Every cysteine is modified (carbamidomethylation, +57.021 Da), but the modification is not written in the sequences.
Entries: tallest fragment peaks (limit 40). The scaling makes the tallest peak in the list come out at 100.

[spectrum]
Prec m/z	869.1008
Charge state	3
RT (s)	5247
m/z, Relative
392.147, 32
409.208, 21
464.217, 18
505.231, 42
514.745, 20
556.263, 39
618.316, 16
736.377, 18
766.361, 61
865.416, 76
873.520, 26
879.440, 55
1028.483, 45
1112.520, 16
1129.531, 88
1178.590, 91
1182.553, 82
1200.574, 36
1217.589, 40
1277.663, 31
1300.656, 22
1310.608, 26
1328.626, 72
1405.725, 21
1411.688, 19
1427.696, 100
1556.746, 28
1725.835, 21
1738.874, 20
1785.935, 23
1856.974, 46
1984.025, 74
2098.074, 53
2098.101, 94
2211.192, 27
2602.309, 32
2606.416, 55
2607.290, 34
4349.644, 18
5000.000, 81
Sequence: HVLSANNEYTAQVEGLIDEIDFK
Confidence: high
Runners-up: none
Mods: none; Molecular formula: C115H177N29O40; Monoisotopic mass: 2604.2708 Da; Matched intensity: 56%
Fragment ions: 1427.696 [b13], 1178.590 [y10], 1129.531 [b10], 1182.553 [b11-H2O], 865.416 [b8], 1328.626 [b12], 766.361 [y6], 879.440 [y7], 1028.483 [b9], 505.231 [int(EIDF)], 556.263 [b10-H2O++], 1200.574 [b11], 1277.663 [y11], 1556.746 [b14], 1310.608 [b12-H2O], 409.208 [y3], 1405.725 [y12], 514.745 [b9++], 736.377 [b7], 464.217 [int(YTAQ)]

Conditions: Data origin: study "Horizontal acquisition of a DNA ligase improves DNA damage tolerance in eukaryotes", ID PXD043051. Material from Adineta vaga was analysed. The proteins underwent trypsin digestion. MS/MS acquired on timsTOF Pro.